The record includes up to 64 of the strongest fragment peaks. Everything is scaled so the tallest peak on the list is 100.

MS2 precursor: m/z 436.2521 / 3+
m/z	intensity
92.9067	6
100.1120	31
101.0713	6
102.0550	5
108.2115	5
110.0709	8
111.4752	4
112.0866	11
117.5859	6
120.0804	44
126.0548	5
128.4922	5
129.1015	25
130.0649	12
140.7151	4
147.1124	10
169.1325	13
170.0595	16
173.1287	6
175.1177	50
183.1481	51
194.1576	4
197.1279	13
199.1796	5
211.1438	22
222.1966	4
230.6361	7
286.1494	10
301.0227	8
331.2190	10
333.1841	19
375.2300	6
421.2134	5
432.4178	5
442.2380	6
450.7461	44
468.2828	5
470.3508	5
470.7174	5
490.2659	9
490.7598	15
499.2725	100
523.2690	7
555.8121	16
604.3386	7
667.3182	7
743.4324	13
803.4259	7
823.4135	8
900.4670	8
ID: VPLPPLTEERR
Chance of being right: 0.99
Calculated monoisotopic mass: 1305.7405 Da
Precursor error: -4.6 ppm
Share of listed intensity explained: 59%
Bonds covered: 8 of 10
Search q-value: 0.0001
Protein match: Ribosome-recycling factor (frr, A0A0K2GB51)
Precursor neutral mass: 1305.734 Da
Peak annotations:
  102.0550 imm. E
  112.0866 imm. R-NH3
  169.1325 a2
  175.1177 y1
  183.1481 internal PL-CO
  197.1279 b2
  211.1438 internal PL
  230.6361 y3²⁺
  286.1494 y4-H2O²⁺
  331.2190 y2
  333.1841 y8³⁺
  442.2380 y7-NH3²⁺
  450.7461 y7²⁺
  490.2659 y8-H2O²⁺
  490.7598 y8-NH3²⁺
  499.2725 y8²⁺
  555.8121 y9²⁺
  604.3386 y10²⁺
  803.4259 y6

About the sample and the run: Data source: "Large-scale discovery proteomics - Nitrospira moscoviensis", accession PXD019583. In terms of species, the sample is from Nitrospira moscoviensis. The sample: run type: fraction series; strain: M-1; genome: NZ_CP011801.1; material: cells; medium: NOB mineral salts medium with nitrite; setting: membrane bioreactor, steady state; extract: soluble protein fraction, high pH reversed-phase fractionated; fraction: high pH fraction 4. The peptides result from digestion with trypsin. The experiment used Q Exactive as its mass spectrometer.